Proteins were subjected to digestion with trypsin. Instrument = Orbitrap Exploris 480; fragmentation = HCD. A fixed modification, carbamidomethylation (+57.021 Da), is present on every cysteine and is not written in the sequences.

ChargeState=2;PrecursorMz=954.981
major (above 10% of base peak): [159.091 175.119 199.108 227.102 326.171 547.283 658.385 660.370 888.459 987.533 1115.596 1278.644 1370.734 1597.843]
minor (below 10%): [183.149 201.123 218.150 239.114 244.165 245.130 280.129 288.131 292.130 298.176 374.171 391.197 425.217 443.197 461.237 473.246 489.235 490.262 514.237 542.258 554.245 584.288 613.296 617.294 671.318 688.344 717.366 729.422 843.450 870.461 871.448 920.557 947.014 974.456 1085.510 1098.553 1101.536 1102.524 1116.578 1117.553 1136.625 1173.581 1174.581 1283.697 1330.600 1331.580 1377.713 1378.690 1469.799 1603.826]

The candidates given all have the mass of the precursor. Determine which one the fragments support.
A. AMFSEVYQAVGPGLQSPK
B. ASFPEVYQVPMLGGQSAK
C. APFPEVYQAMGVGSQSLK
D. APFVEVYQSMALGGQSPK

Chosen: B (ASFPEVYQVPMLGGQSAK). The b and y ion matches total 1 for A, 10 for B, 1 for C and 2 for D.

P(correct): 99%
Fragment ions:
201.123 → y2-NH3
218.150 → y2
288.131 → b3-H2O
326.171 → internal-PEV
374.171 → internal-FPE
391.197 → internal-VYQ
489.235 → internal-PEVY
490.262 → y5
514.237 → b5-H2O
547.283 → y6
584.288 → internal-PMLGGQ
613.296 → b6-H2O
617.294 → internal-PEVYQ
660.370 → y7
870.461 → y9-H2O
871.448 → y9-NH3
888.459 → y9
987.533 → y10
1098.553 → y11-NH3
1101.536 → b10-NH3
1115.596 → y11
1278.644 → y12
1377.713 → y13
1603.826 → y15